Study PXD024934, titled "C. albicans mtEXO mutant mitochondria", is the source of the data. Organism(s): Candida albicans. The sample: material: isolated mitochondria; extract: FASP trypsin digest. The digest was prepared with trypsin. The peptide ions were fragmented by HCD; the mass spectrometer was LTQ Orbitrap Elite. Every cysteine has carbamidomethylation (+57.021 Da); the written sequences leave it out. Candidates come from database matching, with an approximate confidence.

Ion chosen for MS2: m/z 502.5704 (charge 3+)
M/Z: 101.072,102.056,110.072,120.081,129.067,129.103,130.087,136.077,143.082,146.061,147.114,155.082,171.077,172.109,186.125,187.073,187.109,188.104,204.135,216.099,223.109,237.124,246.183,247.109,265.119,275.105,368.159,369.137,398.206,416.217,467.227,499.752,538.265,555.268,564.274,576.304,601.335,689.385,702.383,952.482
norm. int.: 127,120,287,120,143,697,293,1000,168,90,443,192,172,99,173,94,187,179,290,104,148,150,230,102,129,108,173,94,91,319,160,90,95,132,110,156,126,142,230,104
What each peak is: 102.056 immonium E; 110.072 immonium H; 129.103 y1-H2O; 130.087 y1-NH3; 136.077 immonium Y; 147.114 y1; 188.104 a2; 216.099 b2; 237.124 internal TY-CO; 246.183 y2; 247.109 internal TY-H2O; 265.119 internal TY; 499.752 y9^2+; 555.268 y10-H2O^2+; 564.274 y10^2+; 576.304 y5; 689.385 y6
Putative peptide: NTYEDGHINSEVK (prob. 99%)
Mods: none
Chemical formula: C63H96N18O25
Share of listed intensity explained: 55%
Backbone bonds with an ion: 7 of 12
Protein: Heat shock protein 78, mitochondrial (HSP78, Q96UX5)
Precursor neutral mass: 1504.689 Da
Order not shown by the fragments: N1-T2, D5-H7, N9-E11
Likely also present: QAADVASYTGKPDGK [z=3] - 204.135 y2; 416.217 y4; 601.335 y6; 702.383 y7; 952.482 y9